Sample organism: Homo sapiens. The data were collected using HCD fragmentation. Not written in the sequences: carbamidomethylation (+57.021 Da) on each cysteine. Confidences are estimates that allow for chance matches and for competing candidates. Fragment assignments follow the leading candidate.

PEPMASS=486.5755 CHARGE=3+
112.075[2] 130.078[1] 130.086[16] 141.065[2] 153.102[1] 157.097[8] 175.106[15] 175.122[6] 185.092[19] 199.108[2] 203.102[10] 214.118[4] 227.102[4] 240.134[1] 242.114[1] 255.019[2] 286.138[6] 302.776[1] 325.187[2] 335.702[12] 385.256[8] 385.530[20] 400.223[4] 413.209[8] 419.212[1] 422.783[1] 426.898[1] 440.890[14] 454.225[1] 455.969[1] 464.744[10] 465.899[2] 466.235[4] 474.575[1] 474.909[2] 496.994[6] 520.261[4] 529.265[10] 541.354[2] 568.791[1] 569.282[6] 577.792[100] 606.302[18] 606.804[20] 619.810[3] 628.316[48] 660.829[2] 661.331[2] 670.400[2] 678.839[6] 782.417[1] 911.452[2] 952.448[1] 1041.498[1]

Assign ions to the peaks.
385.26,y3 +PLR
541.35,y4 +R
670.40,y5 +E
335.70,y5++
400.22,y6++ +E
464.74,y7++ +E
529.27,y8++ +E
577.79,y9++ +P
385.53,y9+++
628.32,y10++ +T
419.21,y10+++
678.84,y11++ +T
203.10,b2 +TT
782.42,y6-NH3
911.45,y7-NH3
520.26,y8-H2O++
568.79,y9-H2O++
569.28,y9-NH3++
185.09,b2-H2O
286.14,b3-H2O
175.11,a2
199.11,int TP
227.10,int PE

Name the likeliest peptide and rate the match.
TTTPEEEERPLR
Probability correct: 90%